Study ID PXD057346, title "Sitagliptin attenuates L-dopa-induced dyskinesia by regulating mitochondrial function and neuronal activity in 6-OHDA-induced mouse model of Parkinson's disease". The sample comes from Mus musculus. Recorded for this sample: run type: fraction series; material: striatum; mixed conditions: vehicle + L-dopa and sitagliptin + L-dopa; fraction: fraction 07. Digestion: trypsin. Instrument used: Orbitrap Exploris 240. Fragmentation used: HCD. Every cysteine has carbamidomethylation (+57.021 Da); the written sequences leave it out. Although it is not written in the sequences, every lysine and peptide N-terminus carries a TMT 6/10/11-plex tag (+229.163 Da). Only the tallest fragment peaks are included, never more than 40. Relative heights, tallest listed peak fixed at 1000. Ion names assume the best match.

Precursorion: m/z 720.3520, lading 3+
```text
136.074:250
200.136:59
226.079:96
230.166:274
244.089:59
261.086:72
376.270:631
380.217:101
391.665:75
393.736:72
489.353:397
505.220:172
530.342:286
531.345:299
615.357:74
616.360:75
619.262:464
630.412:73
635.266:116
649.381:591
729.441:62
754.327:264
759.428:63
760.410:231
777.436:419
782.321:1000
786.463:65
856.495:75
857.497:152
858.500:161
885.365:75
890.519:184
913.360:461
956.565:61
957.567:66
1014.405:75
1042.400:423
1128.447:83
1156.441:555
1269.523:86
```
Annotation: imm Y (136.074) | EN-H2O internal (226.079) | intact tag (230.166) | EN internal (244.089) | ME internal (261.086) | y1 (376.270) | y2 (489.353) | b2 (505.220) | b3 (619.262) | y3 (649.381) | a4 (754.327) | y4-H2O (759.428) | y4-NH3 (760.410) | y4 (777.436) | b4 (782.321) | a5 (885.365) | y5 (890.519) | b5 (913.360) | a6 (1014.405) | b6 (1042.400) | a7 (1128.447) | b7 (1156.441) | b8 (1269.523)
Interpretation: CDNYMENLLQCIK
Confidence: 0.99
Formula: C86[13C]8H153N21[15N]2O28S3 | Theoretical neutral mass: 2158.0627 Da | Taxon: Mus musculus